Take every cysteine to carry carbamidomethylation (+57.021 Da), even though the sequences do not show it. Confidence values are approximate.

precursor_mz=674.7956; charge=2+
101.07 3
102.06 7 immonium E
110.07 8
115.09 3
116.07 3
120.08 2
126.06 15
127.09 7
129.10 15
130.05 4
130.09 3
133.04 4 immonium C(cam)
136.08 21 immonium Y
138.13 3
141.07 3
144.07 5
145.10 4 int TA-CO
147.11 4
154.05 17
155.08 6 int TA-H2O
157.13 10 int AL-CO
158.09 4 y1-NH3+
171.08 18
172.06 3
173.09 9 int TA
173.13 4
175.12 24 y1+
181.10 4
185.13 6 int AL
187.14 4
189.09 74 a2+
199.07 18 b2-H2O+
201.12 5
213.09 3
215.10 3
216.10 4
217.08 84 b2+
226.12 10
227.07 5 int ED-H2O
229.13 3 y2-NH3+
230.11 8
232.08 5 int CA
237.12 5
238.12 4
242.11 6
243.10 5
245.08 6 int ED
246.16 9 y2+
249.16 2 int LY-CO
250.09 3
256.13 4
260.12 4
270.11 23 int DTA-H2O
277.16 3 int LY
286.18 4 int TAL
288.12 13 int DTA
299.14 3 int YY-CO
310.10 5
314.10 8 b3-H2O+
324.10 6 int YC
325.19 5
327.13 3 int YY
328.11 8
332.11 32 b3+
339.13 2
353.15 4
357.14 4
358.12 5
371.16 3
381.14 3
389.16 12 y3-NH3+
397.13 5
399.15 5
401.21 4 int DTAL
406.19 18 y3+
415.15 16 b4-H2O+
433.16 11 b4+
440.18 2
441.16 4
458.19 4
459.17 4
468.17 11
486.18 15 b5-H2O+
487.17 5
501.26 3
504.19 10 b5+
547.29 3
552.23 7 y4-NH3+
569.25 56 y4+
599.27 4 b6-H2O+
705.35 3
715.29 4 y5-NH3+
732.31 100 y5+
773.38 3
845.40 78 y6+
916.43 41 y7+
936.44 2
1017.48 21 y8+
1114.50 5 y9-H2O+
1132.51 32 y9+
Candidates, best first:
1. SEDTALYYCAR, tentative
2. SEDTAIYYCAR, tentative
Precursor neutral mass: 1347.577 Da

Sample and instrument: Proteolysis was carried out with trypsin. Acquisition details: instrument Q Exactive HF, fragmentation HCD.